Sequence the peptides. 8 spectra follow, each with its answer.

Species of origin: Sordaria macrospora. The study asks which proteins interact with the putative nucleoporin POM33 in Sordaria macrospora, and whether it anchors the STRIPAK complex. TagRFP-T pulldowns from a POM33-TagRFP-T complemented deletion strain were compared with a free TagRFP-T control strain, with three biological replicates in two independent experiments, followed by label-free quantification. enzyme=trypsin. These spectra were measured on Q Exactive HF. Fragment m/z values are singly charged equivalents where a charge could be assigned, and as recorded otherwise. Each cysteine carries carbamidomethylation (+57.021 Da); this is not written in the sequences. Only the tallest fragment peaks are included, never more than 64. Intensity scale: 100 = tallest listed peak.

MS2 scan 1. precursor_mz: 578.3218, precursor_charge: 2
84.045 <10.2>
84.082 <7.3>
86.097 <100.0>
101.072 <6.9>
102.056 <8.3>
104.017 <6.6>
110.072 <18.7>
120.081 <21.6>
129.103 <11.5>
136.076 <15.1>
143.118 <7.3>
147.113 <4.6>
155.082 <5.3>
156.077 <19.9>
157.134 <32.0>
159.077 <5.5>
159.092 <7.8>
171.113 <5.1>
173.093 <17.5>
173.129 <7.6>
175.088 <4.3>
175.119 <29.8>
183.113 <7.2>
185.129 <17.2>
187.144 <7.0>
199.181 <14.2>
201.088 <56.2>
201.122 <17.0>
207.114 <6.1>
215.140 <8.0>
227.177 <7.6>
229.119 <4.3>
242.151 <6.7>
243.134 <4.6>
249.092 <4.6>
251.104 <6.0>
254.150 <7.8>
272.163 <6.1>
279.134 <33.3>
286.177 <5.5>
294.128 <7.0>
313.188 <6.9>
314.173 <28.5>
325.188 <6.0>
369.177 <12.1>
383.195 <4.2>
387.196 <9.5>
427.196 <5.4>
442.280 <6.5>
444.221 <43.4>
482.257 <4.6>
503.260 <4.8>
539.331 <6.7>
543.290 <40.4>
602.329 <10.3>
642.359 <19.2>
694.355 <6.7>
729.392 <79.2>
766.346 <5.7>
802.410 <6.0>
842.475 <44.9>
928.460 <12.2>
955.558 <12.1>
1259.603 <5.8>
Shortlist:
1. AEILSVVGPDR (prob. 99%)
Modified residues: none | Molecular formula: C50H86N14O17 | Source protein: Uncharacterized protein (SMACR_04611, A0A8S9A782) | Neutral mass: 1154.629 Da
Annotation:
* 84.045 = imm. E-18
* 86.097 = imm. L/I
* 102.056 = imm. E
* 155.082 = GP internal
* 173.093 = a2
* 173.129 = LS-28 internal
* 175.119 = y1
* 183.113 = LS-18 internal
* 199.181 = IL-28 internal
* 201.088 = b2
* 201.122 = LS internal
* 215.140 = EI-28 internal
* 227.177 = IL internal
* 243.134 = EI internal
* 254.150 = VGP internal
* 286.177 = a3
* 314.173 = b3
* 369.177 = VGPD internal
* 387.196 = y3
* 427.196 = y4-17
* 444.221 = y4
* 543.290 = y5
* 642.359 = y6
* 729.392 = y7
* 842.475 = y8
* 955.558 = y9

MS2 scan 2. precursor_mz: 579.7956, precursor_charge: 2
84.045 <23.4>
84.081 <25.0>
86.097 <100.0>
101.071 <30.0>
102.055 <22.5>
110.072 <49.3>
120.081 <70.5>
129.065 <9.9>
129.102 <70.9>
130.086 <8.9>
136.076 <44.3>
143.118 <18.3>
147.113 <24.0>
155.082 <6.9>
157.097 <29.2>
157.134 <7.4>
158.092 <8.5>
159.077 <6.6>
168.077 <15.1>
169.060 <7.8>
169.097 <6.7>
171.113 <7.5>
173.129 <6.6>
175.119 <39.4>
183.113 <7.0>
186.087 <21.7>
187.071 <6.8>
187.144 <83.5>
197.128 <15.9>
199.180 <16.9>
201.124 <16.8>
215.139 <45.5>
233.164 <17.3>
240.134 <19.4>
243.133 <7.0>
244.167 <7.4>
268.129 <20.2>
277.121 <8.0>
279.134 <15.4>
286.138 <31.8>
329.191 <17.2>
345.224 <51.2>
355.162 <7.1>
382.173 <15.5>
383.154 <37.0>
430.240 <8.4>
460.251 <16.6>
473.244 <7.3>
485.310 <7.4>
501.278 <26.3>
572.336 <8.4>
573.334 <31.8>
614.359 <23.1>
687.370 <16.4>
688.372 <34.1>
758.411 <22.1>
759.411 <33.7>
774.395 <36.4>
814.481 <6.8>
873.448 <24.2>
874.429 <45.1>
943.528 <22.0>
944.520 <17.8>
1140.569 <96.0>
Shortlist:
1. GVEVCIATPGR (prob. 90%)
Modified residues: only the fixed ones | Molecular formula: C48H83N15O16S | Source protein: RNA helicase (SMACR_02116, A0A8S8ZMQ4) | Neutral mass: 1157.577 Da
Annotation:
* 84.045 = imm. E-18
* 86.097 = imm. L/I
* 102.055 = imm. E
* 129.102 = a2
* 157.097 = b2
* 158.092 = y1-17
* 175.119 = y1
* 268.129 = b3-18
* 286.138 = b3
* 329.191 = y3
* 430.240 = y4
* 501.278 = y5
* 614.359 = y6
* 774.395 = y7
* 873.448 = y8

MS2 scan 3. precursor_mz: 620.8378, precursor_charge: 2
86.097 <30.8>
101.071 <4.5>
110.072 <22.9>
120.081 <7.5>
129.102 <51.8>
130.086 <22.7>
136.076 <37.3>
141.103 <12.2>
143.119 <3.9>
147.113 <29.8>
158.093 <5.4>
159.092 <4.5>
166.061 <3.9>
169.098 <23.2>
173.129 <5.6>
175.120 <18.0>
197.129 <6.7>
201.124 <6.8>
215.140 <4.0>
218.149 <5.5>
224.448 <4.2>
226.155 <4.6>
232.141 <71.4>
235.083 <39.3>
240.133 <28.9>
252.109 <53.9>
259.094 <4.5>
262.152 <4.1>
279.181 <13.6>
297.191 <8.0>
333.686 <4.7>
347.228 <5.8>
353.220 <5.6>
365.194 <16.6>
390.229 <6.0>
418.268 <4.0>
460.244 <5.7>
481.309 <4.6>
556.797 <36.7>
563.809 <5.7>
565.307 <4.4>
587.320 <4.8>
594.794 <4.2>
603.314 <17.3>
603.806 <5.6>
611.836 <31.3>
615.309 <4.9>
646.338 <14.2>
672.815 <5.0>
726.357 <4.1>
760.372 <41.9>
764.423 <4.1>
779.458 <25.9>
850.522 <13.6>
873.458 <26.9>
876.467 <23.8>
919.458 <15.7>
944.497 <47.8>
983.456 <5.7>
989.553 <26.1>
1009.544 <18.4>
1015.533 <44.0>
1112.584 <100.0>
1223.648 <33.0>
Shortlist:
1. KPAAINWIDGR (prob. 90%)
Modified residues: none | Molecular formula: C56H89N17O15 | Source protein: 3-hydroxy-3-methylglutaryl coenzyme A reductase (SMACR_01392, A0A8S8ZVW0) | Neutral mass: 1239.661 Da
Annotation:
* 86.097 = imm. L/I
* 141.103 = PA-28 internal
* 158.093 = y1-17
* 159.092 = imm. W
* 169.098 = PA internal
* 175.120 = y1
* 226.155 = b2
* 232.141 = y2
* 240.133 = PAA internal
* 279.181 = b3-18
* 297.191 = b3
* 353.220 = PAAI internal
* 481.309 = b5
* 556.797 = y10^2+
* 611.836 = prec-18^2+
* 646.338 = y5
* 760.372 = y6
* 873.458 = y7
* 944.497 = y8
* 1009.544 = b9
* 1015.533 = y9
* 1112.584 = y10

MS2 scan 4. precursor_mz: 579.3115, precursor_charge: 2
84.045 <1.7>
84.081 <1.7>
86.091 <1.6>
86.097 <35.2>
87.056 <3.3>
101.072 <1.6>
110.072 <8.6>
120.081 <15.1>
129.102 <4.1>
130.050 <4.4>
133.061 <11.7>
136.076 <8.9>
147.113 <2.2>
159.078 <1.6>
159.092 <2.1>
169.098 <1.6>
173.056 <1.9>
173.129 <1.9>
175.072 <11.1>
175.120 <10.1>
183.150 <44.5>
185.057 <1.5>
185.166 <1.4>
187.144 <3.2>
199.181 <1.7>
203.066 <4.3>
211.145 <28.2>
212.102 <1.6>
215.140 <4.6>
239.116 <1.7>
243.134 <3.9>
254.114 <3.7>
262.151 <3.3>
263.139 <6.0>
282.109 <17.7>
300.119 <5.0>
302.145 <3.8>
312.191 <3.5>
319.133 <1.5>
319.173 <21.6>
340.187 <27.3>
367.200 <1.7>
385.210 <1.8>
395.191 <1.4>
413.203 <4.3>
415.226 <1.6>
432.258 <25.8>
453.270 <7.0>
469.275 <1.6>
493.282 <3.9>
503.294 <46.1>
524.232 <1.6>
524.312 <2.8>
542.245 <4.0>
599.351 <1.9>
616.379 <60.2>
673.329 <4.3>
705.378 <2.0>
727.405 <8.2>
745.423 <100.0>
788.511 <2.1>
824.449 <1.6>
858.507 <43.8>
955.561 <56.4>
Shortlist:
1. DSPLELALGSR (prob. 99%)
Modified residues: none | Molecular formula: C49H84N14O18 | Source protein: Dolichyl-phosphate-mannose--protein mannosyltransferase (SMACR_02375, A0A8S8ZR10) | Neutral mass: 1156.608 Da
Annotation:
* 84.045 = imm. E-18
* 86.097 = imm. L/I
* 175.072 = a2
* 175.120 = y1
* 183.150 = PL-28 internal
* 185.057 = b2-18
* 203.066 = b2
* 211.145 = PL internal
* 215.140 = LE-28 internal
* 243.134 = LE internal
* 262.151 = y2
* 282.109 = b3-18
* 300.119 = b3
* 302.145 = y3-17
* 319.173 = y3
* 340.187 = PLE internal
* 385.210 = a4
* 395.191 = b4-18
* 413.203 = b4
* 415.226 = y4-17
* 432.258 = y4
* 453.270 = PLEL internal
* 469.275 = y9-18^2+
* 503.294 = y5
* 524.232 = b5-18
* 524.312 = PLELA internal
* 542.245 = b5
* 599.351 = y6-17
* 616.379 = y6
* 727.405 = y7-18
* 745.423 = y7
* 858.507 = y8
* 955.561 = y9

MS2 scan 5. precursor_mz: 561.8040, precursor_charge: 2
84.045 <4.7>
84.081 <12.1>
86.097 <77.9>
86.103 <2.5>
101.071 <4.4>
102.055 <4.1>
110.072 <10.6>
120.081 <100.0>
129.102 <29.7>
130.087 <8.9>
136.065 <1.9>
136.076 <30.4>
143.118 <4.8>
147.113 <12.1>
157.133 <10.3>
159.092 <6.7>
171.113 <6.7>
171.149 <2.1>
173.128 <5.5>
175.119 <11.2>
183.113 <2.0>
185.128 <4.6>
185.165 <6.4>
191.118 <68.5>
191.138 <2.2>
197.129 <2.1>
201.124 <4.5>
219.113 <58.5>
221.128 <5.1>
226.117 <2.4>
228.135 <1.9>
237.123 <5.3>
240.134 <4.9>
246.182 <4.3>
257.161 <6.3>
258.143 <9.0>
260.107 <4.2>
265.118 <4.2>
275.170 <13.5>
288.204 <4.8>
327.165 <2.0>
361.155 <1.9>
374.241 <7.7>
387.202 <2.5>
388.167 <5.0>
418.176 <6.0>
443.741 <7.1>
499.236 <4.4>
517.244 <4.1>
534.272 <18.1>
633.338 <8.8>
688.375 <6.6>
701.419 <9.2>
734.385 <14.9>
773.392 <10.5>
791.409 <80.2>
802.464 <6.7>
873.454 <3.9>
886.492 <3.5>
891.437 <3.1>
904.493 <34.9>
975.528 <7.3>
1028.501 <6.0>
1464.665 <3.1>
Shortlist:
1. FAIGTVCVQK (prob. 99%)
Modified residues: only the fixed ones | Molecular formula: C50H83N13O14S | Source protein: ABC transporter domain-containing protein (SMACR_02792, A0A8S8ZVH1) | Neutral mass: 1121.593 Da
Annotation:
* 84.045 = imm. Q-17
* 84.081 = imm. K-17
* 86.097 = imm. L/I
* 101.071 = imm. Q
* 120.081 = imm. F
* 129.102 = y1-18
* 130.087 = y1-17
* 143.118 = IG-28 internal
* 147.113 = y1
* 157.133 = AI-28 internal
* 171.113 = IG internal
* 173.128 = TV-28 internal
* 183.113 = TV-18 internal
* 185.128 = AI internal
* 191.118 = a2
* 201.124 = TV internal
* 219.113 = b2
* 228.135 = VQ internal
* 257.161 = y2-18
* 258.143 = y2-17
* 260.107 = VC internal
* 275.170 = y2
* 361.155 = TVC internal
* 374.241 = y3
* 387.202 = y7-18^2+
* 388.167 = CVQ internal
* 418.176 = GTVC internal
* 443.741 = y8-18^2+
* 517.244 = y4-17
* 534.272 = y4
* 633.338 = y5
* 734.385 = y6
* 773.392 = y7-18
* 791.409 = y7
* 904.493 = y8
* 975.528 = y9

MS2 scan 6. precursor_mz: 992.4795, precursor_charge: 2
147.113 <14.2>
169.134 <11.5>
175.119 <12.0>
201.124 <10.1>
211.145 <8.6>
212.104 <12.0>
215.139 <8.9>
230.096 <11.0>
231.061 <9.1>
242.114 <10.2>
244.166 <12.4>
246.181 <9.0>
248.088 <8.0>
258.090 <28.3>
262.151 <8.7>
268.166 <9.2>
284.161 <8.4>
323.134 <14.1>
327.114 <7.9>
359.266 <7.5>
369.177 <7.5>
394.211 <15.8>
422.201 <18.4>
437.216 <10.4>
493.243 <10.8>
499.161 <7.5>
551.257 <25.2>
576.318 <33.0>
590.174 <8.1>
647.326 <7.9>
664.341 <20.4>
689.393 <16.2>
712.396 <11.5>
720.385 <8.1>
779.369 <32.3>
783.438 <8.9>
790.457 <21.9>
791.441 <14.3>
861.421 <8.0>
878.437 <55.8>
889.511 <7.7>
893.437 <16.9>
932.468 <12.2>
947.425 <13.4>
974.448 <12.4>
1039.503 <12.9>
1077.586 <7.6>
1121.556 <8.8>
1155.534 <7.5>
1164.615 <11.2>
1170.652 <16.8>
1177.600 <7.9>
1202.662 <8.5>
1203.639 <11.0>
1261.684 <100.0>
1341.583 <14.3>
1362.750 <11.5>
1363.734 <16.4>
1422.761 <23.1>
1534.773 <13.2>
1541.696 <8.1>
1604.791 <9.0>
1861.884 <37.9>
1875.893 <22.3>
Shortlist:
1. VTELSLGEDFPIFSNCR (prob. 90%)
Modified residues: only the fixed ones | Molecular formula: C87H134N22O29S | Source protein: Maintenance of mitochondrial morphology protein 1 (MMM1, A0A8S8ZRI0) | Neutral mass: 1982.944 Da
Annotation:
* 175.119 = y1
* 201.124 = b2
* 893.437 = y7
* 1155.534 = y9
* 1341.583 = y11
* 1541.696 = y13

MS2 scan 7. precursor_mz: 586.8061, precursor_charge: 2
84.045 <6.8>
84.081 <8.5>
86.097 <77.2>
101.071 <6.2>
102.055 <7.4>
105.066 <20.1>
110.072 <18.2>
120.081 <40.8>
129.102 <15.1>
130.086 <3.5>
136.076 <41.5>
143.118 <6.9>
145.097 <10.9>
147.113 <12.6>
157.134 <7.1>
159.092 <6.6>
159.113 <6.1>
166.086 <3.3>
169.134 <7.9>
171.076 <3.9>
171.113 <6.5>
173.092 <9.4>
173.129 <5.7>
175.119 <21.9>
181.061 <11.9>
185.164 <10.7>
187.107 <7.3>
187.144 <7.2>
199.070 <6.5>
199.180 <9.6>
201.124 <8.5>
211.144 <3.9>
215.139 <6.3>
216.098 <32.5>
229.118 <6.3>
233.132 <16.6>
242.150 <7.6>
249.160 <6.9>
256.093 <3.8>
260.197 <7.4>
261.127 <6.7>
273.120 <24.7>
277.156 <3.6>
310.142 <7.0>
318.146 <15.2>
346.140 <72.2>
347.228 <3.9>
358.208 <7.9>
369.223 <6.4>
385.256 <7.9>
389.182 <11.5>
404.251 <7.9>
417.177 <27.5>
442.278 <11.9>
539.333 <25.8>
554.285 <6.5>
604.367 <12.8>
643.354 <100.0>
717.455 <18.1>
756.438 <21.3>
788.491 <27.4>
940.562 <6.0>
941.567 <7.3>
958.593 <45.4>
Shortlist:
1. (pyro)-QYAAIGGGSPIR (prob. 90%)
Modified residues: cyclisation to pyroglutamate on the N-terminus | Molecular formula: C52H81N15O16 | Source protein: Ferrochelatase (SMACR_00926, A0A8S8ZUQ3) | Neutral mass: 1171.598 Da
Annotation:
* 84.045 = a1
* 86.097 = imm. L/I
* 101.071 = imm. Q
* 136.076 = imm. Y
* 175.119 = y1
* 242.150 = AIG internal
* 318.146 = a3
* 346.140 = b3
* 385.256 = y3
* 389.182 = a4
* 417.177 = b4
* 643.354 = y7
* 756.438 = y8

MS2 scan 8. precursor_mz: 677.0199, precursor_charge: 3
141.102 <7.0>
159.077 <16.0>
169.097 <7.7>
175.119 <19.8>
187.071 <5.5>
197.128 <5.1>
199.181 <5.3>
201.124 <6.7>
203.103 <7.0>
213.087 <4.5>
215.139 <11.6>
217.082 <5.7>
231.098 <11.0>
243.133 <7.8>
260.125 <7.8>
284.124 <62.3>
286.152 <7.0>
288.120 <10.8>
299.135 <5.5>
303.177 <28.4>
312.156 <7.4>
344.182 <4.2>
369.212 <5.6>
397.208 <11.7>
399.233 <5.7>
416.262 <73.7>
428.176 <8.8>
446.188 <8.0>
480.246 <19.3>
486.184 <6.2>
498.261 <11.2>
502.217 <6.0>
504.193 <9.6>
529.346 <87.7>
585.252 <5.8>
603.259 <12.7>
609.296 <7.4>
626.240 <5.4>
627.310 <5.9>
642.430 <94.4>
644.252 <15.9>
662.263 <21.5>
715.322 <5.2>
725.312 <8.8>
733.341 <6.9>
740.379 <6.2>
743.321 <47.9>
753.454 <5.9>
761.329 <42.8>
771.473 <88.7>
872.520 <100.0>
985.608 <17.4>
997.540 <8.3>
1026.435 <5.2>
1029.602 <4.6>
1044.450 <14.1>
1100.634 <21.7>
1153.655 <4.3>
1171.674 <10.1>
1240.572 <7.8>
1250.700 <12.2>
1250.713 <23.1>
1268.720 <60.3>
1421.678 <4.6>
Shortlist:
1. SATGETDVPADLTELILQR (prob. 99%)
Modified residues: none | Molecular formula: C86H145N23O33 | Source protein: Chitin synthase (SMACR_07828, A0A8S8ZTH5) | Neutral mass: 2028.038 Da
Annotation:
* 141.102 = PA-28 internal
* 159.077 = b2
* 169.097 = PA internal
* 175.119 = y1
* 187.071 = GE internal
* 197.128 = VP internal
* 203.103 = ET-28 internal
* 213.087 = ET-18 internal
* 215.139 = LT internal
* 217.082 = TD internal
* 231.098 = ET internal
* 243.133 = EL internal
* 260.125 = b3
* 284.124 = PAD internal
* 286.152 = y2-17
* 288.120 = TGE internal
* 299.135 = b4-18
* 303.177 = y2
* 312.156 = DVP internal
* 344.182 = LTE internal
* 397.208 = PADL internal
* 399.233 = y3-17
* 416.262 = y3
* 428.176 = b5-18
* 446.188 = b5
* 529.346 = y4
* 642.430 = y5
* 644.252 = b7-18
* 662.263 = b7
* 733.341 = a8
* 743.321 = b8-18
* 761.329 = b8
* 771.473 = y6
* 872.520 = y7
* 985.608 = y8
* 1026.435 = b11-18
* 1044.450 = b11
* 1100.634 = y9
* 1153.655 = y10-18
* 1171.674 = y10
* 1240.572 = b13-18
* 1250.713 = y11-18
* 1268.720 = y11